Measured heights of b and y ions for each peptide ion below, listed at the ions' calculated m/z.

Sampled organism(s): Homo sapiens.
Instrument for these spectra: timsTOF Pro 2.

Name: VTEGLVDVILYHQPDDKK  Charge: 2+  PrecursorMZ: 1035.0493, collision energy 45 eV
390.235	76	y3+
599.340	865	b6+
602.314	881	y5+
714.367	655	b7+
813.435	697	b8+
867.432	411	y7+
926.519	999	b9+
1030.495	798	y8+
1143.579	428	y9+
1256.663	764	y10+
1339.726	512	b12+
1467.784	101	b13+
1679.864	353	b15+

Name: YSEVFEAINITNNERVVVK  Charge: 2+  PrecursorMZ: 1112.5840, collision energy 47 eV
755.325	999	b6+
826.362	712	b7+
1166.573	230	b10+
1171.679	276	y10+
1285.722	574	y11+
1398.806	333	y12+

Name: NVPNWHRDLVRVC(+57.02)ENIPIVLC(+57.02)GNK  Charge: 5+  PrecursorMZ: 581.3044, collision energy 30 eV
214.119	117	b2+
296.150	169	y5++
318.177	164	y3+
345.684	122	y6++
450.752	472	y8++
478.208	615	y4+
507.294	156	y9++
566.786	124	b9++
591.292	768	y5+
628.837	50	y11++
690.360	999	y6+
748.353	107	b6+
758.387	112	y13++
803.444	226	y7+
823.920	76	b13++
888.442	124	b14++
900.497	571	y8+
904.454	27	b7+
945.463	707	b15++
1002.005	410	b16++
1013.581	11	y9+
1019.481	92	b8+
1050.531	92	b17++
1107.073	132	b18++

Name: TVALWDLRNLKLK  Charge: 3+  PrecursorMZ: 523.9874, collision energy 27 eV
201.123	16	b2+
260.197	22	y2+
272.160	25	b3+
385.245	11	b4+
388.292	35	y3+
442.806	77	y7++
500.319	73	y8++
501.376	9	y4+
571.324	9	b5+
593.359	165	y9++
615.419	13	y5+
649.901	199	y10++
655.883	28	b11++
685.419	999	y11++
686.351	7	b6+
734.954	56	y12++
771.520	14	y6+
799.435	17	b7+
884.604	27	y7+
955.536	15	b8+
999.631	10	y8+
1069.579	13	b9+
1182.663	3	b10+
1185.710	16	y9+
1298.794	17	y10+

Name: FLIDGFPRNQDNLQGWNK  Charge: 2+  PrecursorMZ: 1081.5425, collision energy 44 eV
504.257	921	y4+
693.361	319	b6+
745.399	758	y6+
859.442	77	y7+
946.515	190	b8+
1303.643	999	b11+
1417.686	456	b12+

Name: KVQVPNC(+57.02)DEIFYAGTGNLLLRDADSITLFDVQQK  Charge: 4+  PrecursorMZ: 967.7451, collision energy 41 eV
275.171	779	y2+
403.230	645	y3+
455.298	755	b4+
502.298	653	y4+
617.325	456	y5+
665.827	692	b11++
747.358	904	b12++
764.394	425	y6+
877.478	999	y7+
978.525	606	y8+
1070.494	669	b9+
1073.579	944	y19++
1091.609	881	y9+
1124.103	574	y20++
1152.613	897	y21++
1183.578	448	b10+
1188.132	629	y22++
1343.198	606	y24++
1389.182	503	b25++

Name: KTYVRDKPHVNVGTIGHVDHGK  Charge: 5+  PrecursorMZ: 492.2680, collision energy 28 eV
204.134	276	y2+
341.193	450	y3+
346.677	577	y6++
375.188	569	y7++
431.730	577	y8++
456.220	296	y4+
482.254	403	y9++
492.282	971	b4+
510.765	517	y10++
555.289	525	y5+
563.312	474	b9++
617.320	754	y12++
666.855	588	y13++
669.867	403	b11++
692.347	316	y6+
735.384	963	y14++
749.369	999	y7+
763.410	276	b6+
798.436	411	b14++
862.453	359	y8+
883.489	466	b16++
891.505	170	b7+
963.501	237	y9+
1020.522	107	y10+
1119.591	269	y11+
1338.728	166	b11+

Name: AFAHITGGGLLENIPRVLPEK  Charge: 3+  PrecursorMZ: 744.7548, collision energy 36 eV
290.150	289	b3+
373.208	405	y3+
419.761	284	y7++
427.209	440	b4+
476.303	23	y8++
486.292	342	y4+
519.790	325	b11++
533.324	302	y9++
540.293	448	b5+
584.311	310	b12++
585.361	156	y5+
597.846	191	y10++
641.333	199	b13++
641.341	282	b6+
654.388	226	y11++
698.362	335	b7+
710.930	282	y12++
739.440	302	y13++
746.401	68	b15++
767.951	400	y14++
796.462	229	y15++
812.405	300	b9+
824.452	257	b16++
838.515	458	y7+
846.986	999	y16++
873.986	433	b17++
903.528	297	y17++
925.489	209	b10+
930.528	247	b18++
951.599	126	y8+
972.057	199	y18++
1007.576	257	y19++
1038.573	211	b11+
1043.576	257	b20++
1065.641	221	y9+
1167.616	118	b12+
1194.684	154	y10+
1281.659	73	b13+
1307.768	156	y11+

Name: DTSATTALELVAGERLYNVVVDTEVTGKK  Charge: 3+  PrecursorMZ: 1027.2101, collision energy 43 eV
304.114	372	b3+
375.151	386	b4+
476.199	422	b5+
532.345	204	y5+
577.246	540	b6+
644.859	649	y12++
648.284	254	b7+
758.386	381	b15++
761.368	95	b8+
762.436	218	y7+
860.983	263	y15++
877.463	227	y8+
890.410	427	b9+
925.505	440	y16++
953.481	490	b18++
954.015	540	y17++
976.531	304	y9+
989.534	659	y18++
1003.015	390	b19++
1003.494	164	b10+
1039.068	999	y19++
1075.599	345	y10+
1095.610	345	y20++
1102.563	104	b11+
1160.131	413	y21++
1173.600	232	b12+
1216.673	400	y22++
1252.192	359	y23++
1288.711	277	y12+
1302.716	259	y24++
1353.240	213	y25++
1388.758	154	y26++
1432.274	331	y27++

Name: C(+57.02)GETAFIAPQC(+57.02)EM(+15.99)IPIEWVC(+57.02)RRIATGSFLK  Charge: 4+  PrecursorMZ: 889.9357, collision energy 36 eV
347.102	421	b3+
496.798	421	y9++
519.187	377	b5+
666.255	521	b6+
779.339	719	b7+
836.488	96	y8+
850.376	999	b8+

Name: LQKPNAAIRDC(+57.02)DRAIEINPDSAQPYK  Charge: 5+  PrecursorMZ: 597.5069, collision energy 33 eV
234.152	328	b4++
242.150	348	b2+
310.176	384	y2+
370.245	639	b3+
407.229	999	y3+
453.222	939	y8++
535.287	279	y4+
606.325	469	y5+
652.378	166	b6+
693.357	477	y6+
801.418	425	y14++
805.415	36	b14++
808.384	542	y7+
905.436	663	y8+
926.478	425	b16++
983.020	473	b17++
996.460	490	y17++
1019.479	404	y9+

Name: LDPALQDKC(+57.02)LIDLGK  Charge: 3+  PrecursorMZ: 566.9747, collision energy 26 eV
317.218	731	y3+
397.208	300	b4+
432.245	406	y4+
577.797	587	b10++
595.316	475	y10++
634.339	593	b11++
658.413	749	y6+
687.376	843	y12++
735.903	999	y13++
793.416	874	y14++
1041.503	743	b9+